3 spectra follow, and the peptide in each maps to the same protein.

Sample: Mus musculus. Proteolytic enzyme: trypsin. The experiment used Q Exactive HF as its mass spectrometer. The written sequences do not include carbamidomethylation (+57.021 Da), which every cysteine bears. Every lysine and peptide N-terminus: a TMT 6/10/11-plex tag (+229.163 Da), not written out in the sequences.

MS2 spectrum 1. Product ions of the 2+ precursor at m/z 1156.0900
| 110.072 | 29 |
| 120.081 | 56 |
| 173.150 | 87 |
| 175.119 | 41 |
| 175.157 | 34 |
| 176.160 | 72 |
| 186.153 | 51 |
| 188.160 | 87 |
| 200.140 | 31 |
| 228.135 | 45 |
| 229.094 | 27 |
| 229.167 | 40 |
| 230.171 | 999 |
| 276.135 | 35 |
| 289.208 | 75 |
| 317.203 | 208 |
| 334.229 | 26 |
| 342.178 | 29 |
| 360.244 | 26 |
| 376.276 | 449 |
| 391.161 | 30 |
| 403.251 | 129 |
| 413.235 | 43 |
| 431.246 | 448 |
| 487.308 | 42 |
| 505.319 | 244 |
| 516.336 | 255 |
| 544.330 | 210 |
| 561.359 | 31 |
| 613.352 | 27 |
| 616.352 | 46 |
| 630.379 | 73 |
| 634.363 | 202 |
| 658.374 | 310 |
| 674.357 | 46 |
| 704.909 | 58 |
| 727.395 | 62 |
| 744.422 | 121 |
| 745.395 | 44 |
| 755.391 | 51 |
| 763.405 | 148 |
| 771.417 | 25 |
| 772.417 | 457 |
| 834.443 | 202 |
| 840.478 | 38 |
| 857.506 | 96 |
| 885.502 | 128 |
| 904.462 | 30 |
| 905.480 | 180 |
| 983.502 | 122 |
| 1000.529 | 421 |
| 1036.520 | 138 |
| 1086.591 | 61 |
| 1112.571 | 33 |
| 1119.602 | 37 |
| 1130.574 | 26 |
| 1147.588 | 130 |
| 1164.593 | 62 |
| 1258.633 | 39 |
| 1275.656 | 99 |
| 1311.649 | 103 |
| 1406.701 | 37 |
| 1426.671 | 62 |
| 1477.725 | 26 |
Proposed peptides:
- SNLNNIDFQMAAEEEK (0.99)
Peak labels:
| 110.072 | 29 | = unassigned
| 120.081 | 56 | = Imm-F
| 173.150 | 87 | = unassigned
| 175.119 | 41 | = unassigned
| 175.157 | 34 | = unassigned
| 176.160 | 72 | = unassigned
| 186.153 | 51 | = unassigned
| 188.160 | 87 | = unassigned
| 200.140 | 31 | = int. NL-28
| 228.135 | 45 | = int. NL
| 229.094 | 27 | = int. NN
| 229.167 | 40 | = unassigned
| 230.171 | 999 | = cleaved tag
| 276.135 | 35 | = int. FQ
| 289.208 | 75 | = a1
| 317.203 | 208 | = b1
| 334.229 | 26 | = unassigned
| 342.178 | 29 | = int. NLN
| 360.244 | 26 | = unassigned
| 376.276 | 449 | = y1
| 391.161 | 30 | = int. DFQ
| 403.251 | 129 | = a2
| 413.235 | 43 | = b2-18
| 431.246 | 448 | = b2
| 487.308 | 42 | = y2-18
| 505.319 | 244 | = y2
| 516.336 | 255 | = a3
| 544.330 | 210 | = b3
| 561.359 | 31 | = unassigned
| 613.352 | 27 | = unassigned
| 616.352 | 46 | = y3-18
| 630.379 | 73 | = a4
| 634.363 | 202 | = y3
| 658.374 | 310 | = b4
| 674.357 | 46 | = unassigned
| 704.909 | 58 | = unassigned
| 727.395 | 62 | = unassigned
| 744.422 | 121 | = a5
| 745.395 | 44 | = y4-18
| 755.391 | 51 | = b5-17
| 763.405 | 148 | = y4
| 771.417 | 25 | = unassigned
| 772.417 | 457 | = b5
| 834.443 | 202 | = y5
| 840.478 | 38 | = unassigned
| 857.506 | 96 | = a6
| 885.502 | 128 | = b6
| 904.462 | 30 | = unassigned
| 905.480 | 180 | = y6
| 983.502 | 122 | = b7-17
| 1000.529 | 421 | = b7
| 1036.520 | 138 | = y7
| 1086.591 | 61 | = unassigned
| 1112.571 | 33 | = unassigned
| 1119.602 | 37 | = a8
| 1130.574 | 26 | = b8-17
| 1147.588 | 130 | = b8
| 1164.593 | 62 | = unassigned
| 1258.633 | 39 | = b9-17
| 1275.656 | 99 | = b9
| 1311.649 | 103 | = y9
| 1406.701 | 37 | = b10
| 1426.671 | 62 | = y10
| 1477.725 | 26 | = b11

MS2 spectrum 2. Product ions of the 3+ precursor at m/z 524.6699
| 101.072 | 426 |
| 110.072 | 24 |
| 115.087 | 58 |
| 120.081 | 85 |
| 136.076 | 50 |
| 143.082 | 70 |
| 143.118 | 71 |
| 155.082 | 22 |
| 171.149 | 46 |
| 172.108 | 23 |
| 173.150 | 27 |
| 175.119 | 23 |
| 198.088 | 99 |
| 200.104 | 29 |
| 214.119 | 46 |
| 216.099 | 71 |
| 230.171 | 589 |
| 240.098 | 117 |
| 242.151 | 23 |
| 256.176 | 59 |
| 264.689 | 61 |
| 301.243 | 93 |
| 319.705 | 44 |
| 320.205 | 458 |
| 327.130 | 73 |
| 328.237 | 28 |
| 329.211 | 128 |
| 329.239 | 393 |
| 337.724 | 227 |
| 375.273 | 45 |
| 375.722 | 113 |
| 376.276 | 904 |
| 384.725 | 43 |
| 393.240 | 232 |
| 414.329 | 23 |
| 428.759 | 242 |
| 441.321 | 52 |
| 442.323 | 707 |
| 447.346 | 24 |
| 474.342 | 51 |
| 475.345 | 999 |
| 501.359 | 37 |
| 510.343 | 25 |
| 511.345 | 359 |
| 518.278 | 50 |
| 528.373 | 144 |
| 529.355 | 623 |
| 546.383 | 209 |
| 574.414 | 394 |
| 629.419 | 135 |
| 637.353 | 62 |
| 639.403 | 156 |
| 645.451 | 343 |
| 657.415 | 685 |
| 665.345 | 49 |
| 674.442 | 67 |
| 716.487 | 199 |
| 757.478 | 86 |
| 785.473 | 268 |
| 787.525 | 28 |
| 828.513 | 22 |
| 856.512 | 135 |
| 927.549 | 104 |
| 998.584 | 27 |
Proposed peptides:
- VLSQQAAAVVK (0.99)
Peak labels:
| 101.072 | 426 | = Imm-Q
| 110.072 | 24 | = unassigned
| 115.087 | 58 | = int. AA-28
| 120.081 | 85 | = unassigned
| 136.076 | 50 | = unassigned
| 143.082 | 70 | = int. AA
| 143.118 | 71 | = unassigned
| 155.082 | 22 | = unassigned
| 171.149 | 46 | = unassigned
| 172.108 | 23 | = int. QA-28
| 173.150 | 27 | = unassigned
| 175.119 | 23 | = unassigned
| 198.088 | 99 | = int. SQ-18
| 200.104 | 29 | = int. QA
| 214.119 | 46 | = int. AAA
| 216.099 | 71 | = int. SQ
| 230.171 | 589 | = cleaved tag
| 240.098 | 117 | = unassigned
| 242.151 | 23 | = int. AAV
| 256.176 | 59 | = unassigned
| 264.689 | 61 | = unassigned
| 301.243 | 93 | = a1
| 319.705 | 44 | = unassigned
| 320.205 | 458 | = unassigned
| 327.130 | 73 | = unassigned
| 328.237 | 28 | = unassigned
| 329.211 | 128 | = unassigned
| 329.239 | 393 | = b1
| 337.724 | 227 | = unassigned
| 375.273 | 45 | = unassigned
| 375.722 | 113 | = unassigned
| 376.276 | 904 | = y1
| 384.725 | 43 | = unassigned
| 393.240 | 232 | = unassigned
| 414.329 | 23 | = a2
| 428.759 | 242 | = unassigned
| 441.321 | 52 | = unassigned
| 442.323 | 707 | = b2
| 447.346 | 24 | = unassigned
| 474.342 | 51 | = unassigned
| 475.345 | 999 | = y2
| 501.359 | 37 | = a3
| 510.343 | 25 | = unassigned
| 511.345 | 359 | = b3-18
| 518.278 | 50 | = unassigned
| 528.373 | 144 | = unassigned
| 529.355 | 623 | = b3
| 546.383 | 209 | = unassigned
| 574.414 | 394 | = y3
| 629.419 | 135 | = a4
| 637.353 | 62 | = unassigned
| 639.403 | 156 | = b4-18
| 645.451 | 343 | = y4
| 657.415 | 685 | = b4
| 665.345 | 49 | = unassigned
| 674.442 | 67 | = unassigned
| 716.487 | 199 | = y5
| 757.478 | 86 | = a5
| 785.473 | 268 | = b5
| 787.525 | 28 | = y6
| 828.513 | 22 | = a6
| 856.512 | 135 | = b6
| 927.549 | 104 | = b7
| 998.584 | 27 | = b8

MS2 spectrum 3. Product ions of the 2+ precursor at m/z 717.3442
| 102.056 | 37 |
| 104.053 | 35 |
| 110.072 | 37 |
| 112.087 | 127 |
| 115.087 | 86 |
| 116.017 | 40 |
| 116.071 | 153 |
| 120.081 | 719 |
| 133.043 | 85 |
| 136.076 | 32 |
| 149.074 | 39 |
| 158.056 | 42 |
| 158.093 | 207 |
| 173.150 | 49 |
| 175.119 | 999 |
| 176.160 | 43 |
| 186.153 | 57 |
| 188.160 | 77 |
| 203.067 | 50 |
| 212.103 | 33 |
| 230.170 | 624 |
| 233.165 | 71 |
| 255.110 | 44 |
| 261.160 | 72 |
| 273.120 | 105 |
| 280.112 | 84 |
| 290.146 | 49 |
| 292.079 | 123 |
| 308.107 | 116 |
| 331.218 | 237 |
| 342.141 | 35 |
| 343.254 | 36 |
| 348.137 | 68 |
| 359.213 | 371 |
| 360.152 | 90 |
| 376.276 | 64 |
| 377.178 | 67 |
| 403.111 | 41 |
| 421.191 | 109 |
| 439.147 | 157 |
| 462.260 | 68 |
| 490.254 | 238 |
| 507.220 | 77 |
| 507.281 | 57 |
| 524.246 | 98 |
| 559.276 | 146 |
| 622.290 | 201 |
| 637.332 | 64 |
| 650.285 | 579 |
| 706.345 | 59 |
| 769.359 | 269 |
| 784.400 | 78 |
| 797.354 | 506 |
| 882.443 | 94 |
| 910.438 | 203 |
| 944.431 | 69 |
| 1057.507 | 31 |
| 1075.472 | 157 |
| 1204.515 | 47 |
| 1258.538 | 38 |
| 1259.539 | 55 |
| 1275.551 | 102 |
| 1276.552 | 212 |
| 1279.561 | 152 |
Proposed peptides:
- EMCFLFSDR (0.99)
Peak labels:
| 102.056 | 37 | = Imm-E
| 104.053 | 35 | = Imm-M
| 110.072 | 37 | = unassigned
| 112.087 | 127 | = Imm-R-17
| 115.087 | 86 | = unassigned
| 116.017 | 40 | = unassigned
| 116.071 | 153 | = unassigned
| 120.081 | 719 | = Imm-F
| 133.043 | 85 | = Imm-C(cam)
| 136.076 | 32 | = unassigned
| 149.074 | 39 | = unassigned
| 158.056 | 42 | = unassigned
| 158.093 | 207 | = y1-17
| 173.150 | 49 | = unassigned
| 175.119 | 999 | = y1
| 176.160 | 43 | = unassigned
| 186.153 | 57 | = unassigned
| 188.160 | 77 | = unassigned
| 203.067 | 50 | = int. SD
| 212.103 | 33 | = unassigned
| 230.170 | 624 | = cleaved tag
| 233.165 | 71 | = int. FL-28
| 255.110 | 44 | = unassigned
| 261.160 | 72 | = int. FL
| 273.120 | 105 | = y2-17
| 280.112 | 84 | = int. CF-28
| 290.146 | 49 | = y2
| 292.079 | 123 | = int. MC
| 308.107 | 116 | = int. CF
| 331.218 | 237 | = a1
| 342.141 | 35 | = unassigned
| 343.254 | 36 | = unassigned
| 348.137 | 68 | = unassigned
| 359.213 | 371 | = b1
| 360.152 | 90 | = y3-17
| 376.276 | 64 | = unassigned
| 377.178 | 67 | = y3
| 403.111 | 41 | = unassigned
| 421.191 | 109 | = int. CFL
| 439.147 | 157 | = int. MCF
| 462.260 | 68 | = a2
| 490.254 | 238 | = b2
| 507.220 | 77 | = y4-17
| 507.281 | 57 | = unassigned
| 524.246 | 98 | = y4
| 559.276 | 146 | = unassigned
| 622.290 | 201 | = a3
| 637.332 | 64 | = y5
| 650.285 | 579 | = b3
| 706.345 | 59 | = unassigned
| 769.359 | 269 | = a4
| 784.400 | 78 | = y6
| 797.354 | 506 | = b4
| 882.443 | 94 | = a5
| 910.438 | 203 | = b5
| 944.431 | 69 | = y7
| 1057.507 | 31 | = b6
| 1075.472 | 157 | = y8
| 1204.515 | 47 | = unassigned
| 1258.538 | 38 | = unassigned
| 1259.539 | 55 | = unassigned
| 1275.551 | 102 | = unassigned
| 1276.552 | 212 | = unassigned
| 1279.561 | 152 | = unassigned

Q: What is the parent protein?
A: Adenylosuccinate lyase (Adsl, P54822).

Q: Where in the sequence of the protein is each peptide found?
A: EMCFLFSDR (25-33), SNLNNIDFQMAAEEEK (67-82), VLSQQAAAVVK (405-415).

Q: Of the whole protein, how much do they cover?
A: Sequence coverage: 36/484 residues, 7%.